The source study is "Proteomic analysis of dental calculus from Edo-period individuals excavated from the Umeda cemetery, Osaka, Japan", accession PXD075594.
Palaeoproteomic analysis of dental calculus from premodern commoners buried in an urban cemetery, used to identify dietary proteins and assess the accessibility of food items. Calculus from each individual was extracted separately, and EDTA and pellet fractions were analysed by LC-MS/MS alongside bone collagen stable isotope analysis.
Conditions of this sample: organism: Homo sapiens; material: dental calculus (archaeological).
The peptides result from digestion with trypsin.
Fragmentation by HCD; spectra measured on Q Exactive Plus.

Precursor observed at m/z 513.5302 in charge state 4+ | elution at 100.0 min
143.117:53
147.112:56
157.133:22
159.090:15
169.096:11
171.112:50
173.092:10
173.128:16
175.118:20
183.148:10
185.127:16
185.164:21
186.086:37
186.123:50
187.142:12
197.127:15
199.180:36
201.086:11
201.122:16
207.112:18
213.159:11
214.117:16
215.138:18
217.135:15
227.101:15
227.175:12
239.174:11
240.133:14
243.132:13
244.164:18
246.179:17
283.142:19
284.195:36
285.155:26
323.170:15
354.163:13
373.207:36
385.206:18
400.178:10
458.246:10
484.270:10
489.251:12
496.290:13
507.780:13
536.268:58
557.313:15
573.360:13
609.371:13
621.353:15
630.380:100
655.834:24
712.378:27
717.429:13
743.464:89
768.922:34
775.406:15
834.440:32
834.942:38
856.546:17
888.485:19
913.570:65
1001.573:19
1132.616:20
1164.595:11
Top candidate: VANVMLIVERKFDYPQ[Deamidated]K (confidence 0.98)
PTMs: deamidation on Q16; Precursor error: -0.2 ppm; Intensity explained: 29%; Neutral mass: 2050.092 Da
Annotation: 536.268 y4; 147.112 y1; 143.117 a2; 171.112 b2; 834.942 y13++ isotope; 373.207 y3; 768.922 y12++; 834.440 y13++; 712.378 y11++; 285.155 b3; 655.834 y10++